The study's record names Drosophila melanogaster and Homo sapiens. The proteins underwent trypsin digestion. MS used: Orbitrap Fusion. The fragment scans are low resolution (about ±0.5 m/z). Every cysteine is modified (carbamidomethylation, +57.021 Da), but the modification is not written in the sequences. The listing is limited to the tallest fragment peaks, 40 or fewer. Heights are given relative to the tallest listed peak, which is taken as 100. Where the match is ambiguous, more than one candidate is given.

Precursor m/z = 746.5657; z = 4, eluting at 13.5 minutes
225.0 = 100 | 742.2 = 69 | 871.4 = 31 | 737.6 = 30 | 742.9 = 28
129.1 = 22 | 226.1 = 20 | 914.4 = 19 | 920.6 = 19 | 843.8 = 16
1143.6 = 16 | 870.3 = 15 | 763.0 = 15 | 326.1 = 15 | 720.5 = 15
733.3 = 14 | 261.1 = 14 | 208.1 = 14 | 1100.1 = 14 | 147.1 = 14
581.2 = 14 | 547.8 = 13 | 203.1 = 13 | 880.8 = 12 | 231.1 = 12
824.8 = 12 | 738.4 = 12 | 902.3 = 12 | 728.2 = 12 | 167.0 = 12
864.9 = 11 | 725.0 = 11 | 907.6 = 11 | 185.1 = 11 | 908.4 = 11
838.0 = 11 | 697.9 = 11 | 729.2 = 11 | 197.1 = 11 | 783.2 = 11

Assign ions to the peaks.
{"129.1": "y(1)-H2O", "147.1": "y(1)", "197.1": "a(2)", "225.0": "b(2)", "261.1": "y(2)", "326.1": "b(3)", "547.8": "y(9)²⁺", "581.2": "y(14)³⁺", "742.2": "p-H2O⁴⁺", "783.2": "y(6)", "824.8": "y(22)³⁺", "843.8": "y(23)³⁺", "870.3": "y(7)", "871.4": "y(14)²⁺", "920.6": "y(25)³⁺ or y(15)²⁺", "1100.1": "y(19)²⁺", "1143.6": "y(20)²⁺"}

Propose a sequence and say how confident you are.
SHTEGGESGGDEVHEMLHSHSEEYTNK, probability 99%

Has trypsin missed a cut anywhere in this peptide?
No, none.

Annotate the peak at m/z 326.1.
At m/z 326.1: b(3), corresponding to the first 3 residues (SHT), charge 1+.